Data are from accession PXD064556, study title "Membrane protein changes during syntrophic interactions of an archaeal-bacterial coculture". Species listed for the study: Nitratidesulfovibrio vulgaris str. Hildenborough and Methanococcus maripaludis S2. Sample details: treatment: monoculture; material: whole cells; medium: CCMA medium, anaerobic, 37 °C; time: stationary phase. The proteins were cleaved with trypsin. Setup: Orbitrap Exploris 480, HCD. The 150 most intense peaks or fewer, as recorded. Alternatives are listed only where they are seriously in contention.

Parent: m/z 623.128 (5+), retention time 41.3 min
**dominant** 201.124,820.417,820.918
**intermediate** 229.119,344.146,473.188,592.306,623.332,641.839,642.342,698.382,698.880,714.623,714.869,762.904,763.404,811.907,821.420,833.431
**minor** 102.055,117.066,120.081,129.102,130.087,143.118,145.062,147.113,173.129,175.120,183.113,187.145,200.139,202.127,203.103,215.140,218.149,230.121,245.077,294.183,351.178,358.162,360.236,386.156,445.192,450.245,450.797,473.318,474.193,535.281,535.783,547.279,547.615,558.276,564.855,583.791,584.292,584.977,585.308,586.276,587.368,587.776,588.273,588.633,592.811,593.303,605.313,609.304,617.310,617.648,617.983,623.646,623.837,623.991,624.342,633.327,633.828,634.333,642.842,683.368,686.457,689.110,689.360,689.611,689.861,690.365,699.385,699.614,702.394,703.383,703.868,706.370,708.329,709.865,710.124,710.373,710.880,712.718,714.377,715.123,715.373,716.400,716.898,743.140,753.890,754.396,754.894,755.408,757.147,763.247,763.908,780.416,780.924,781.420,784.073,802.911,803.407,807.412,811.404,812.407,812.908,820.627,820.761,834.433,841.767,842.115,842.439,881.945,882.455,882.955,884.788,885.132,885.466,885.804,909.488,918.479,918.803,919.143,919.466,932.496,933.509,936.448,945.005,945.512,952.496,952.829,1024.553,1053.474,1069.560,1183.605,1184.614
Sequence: SGITTEEMKFVAKEEGMDVETLKNLIAK 90%
Elemental formula: C135H227N33O46S2; Theoretical neutral mass: 3110.5879 Da; Bond coverage: 12 of 27; Protein: Phosphomethylpyrimidine synthase (thiC, P61428); Location: 9-36; Species: Methanococcus maripaludis
Assignments:
201.124  y(2)-NH3+
129.102  y(1)-H2O+
202.127  y(2)-NH3+ isotope
884.788  y(23)+++
145.062  b(2)+
716.400  y(13)++
120.081  imm. F
130.087  y(1)-NH3+
147.113  y(1)+
117.066  a(2)+
218.149  y(2)+
102.055  imm. E
716.898  y(13)++ isotope
450.797  y(8)++
686.457  y(6)+
841.767  y(22)+++
918.479  y(24)+++
564.855  y(10)++
945.512  y(17)++ isotope
200.139  y(2)-H2O+
909.488  y(16)++
945.005  y(17)++
Further peaks fit a co-eluting peptide: DLDEIVNHVMDNIGKR (3+, m/z 623.32): y(1)+ 175.120, b(2)+ 229.119, b(3)+ 344.146, y(3)+ 360.236, b(4)+ 473.188, y(4)+ 473.318, b(5)+ 586.276, y(6)+ 702.394, y(7)+ 833.431, y(8)+ 932.496, b(8)+ 936.448, y(9)+ 1069.560, y(10)+ 1183.605